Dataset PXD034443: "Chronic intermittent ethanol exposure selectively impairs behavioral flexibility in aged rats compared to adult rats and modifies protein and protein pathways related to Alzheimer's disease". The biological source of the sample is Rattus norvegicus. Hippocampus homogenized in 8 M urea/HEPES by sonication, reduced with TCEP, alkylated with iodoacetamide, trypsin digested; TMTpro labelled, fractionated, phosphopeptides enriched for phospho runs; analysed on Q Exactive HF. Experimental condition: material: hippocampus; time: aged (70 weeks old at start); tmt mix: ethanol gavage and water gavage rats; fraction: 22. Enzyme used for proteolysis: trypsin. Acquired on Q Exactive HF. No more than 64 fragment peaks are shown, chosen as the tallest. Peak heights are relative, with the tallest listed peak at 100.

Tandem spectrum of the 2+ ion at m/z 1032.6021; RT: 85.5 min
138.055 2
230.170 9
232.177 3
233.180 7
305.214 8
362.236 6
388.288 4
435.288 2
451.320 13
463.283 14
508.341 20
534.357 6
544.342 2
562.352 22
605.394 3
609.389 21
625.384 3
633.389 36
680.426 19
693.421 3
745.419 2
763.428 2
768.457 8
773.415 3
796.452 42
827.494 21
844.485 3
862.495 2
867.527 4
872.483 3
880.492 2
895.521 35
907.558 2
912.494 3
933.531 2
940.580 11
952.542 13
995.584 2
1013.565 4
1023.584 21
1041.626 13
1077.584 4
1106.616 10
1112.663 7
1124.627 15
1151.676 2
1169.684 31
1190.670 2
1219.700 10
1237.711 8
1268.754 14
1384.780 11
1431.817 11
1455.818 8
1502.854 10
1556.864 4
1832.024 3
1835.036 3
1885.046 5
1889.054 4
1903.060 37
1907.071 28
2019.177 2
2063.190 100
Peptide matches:
1. [TMTpro]-GTVAYVGATLFATGK[TMTpro]: 99%
PTMs: a TMTpro tag on the N-terminus and a TMTpro tag on K15
Molecular formula: C83[13C]14H156N18[15N]4O26
Calculated mass: 2063.1912 Da
Precursor error: -0.8 ppm
Share of listed intensity explained: 66%
Order not fixed by the main ion series: none
Interpreted peaks:
138.055 2 unknown
230.170 9 unknown
232.177 3 unknown
233.180 7 unknown
305.214 8 intact tag
362.236 6 b1
388.288 4 unknown
435.288 2 a2
451.320 13 y1
463.283 14 b2
508.341 20 y2
534.357 6 a3
544.342 2 b3-H2O
562.352 22 b3
605.394 3 a4
609.389 21 y3
625.384 3 unknown
633.389 36 b4
680.426 19 y4
693.421 3 unknown
745.419 2 unknown
763.428 2 unknown
768.457 8 a5
773.415 3 unknown
796.452 42 b5
827.494 21 y5
844.485 3 unknown
862.495 2 unknown
867.527 4 a6
872.483 3 unknown
880.492 2 unknown
895.521 35 b6
907.558 2 unknown
912.494 3 unknown
933.531 2 unknown
940.580 11 y6
952.542 13 b7
995.584 2 a8
1013.565 4 unknown
1023.584 21 b8
1041.626 13 y7
1077.584 4 unknown
1106.616 10 b9-H2O
1112.663 7 y8
1124.627 15 b9
1151.676 2 y9-H2O
1169.684 31 y9
1190.670 2 unknown
1219.700 10 b10-H2O
1237.711 8 b10
1268.754 14 y10
1384.780 11 b11
1431.817 11 y11
1455.818 8 b12
1502.854 10 y12
1556.864 4 b13
1832.024 3 unknown
1835.036 3 unknown
1885.046 5 unknown
1889.054 4 unknown
1903.060 37 unknown
1907.071 28 unknown
2019.177 2 unknown
2063.190 100 unknown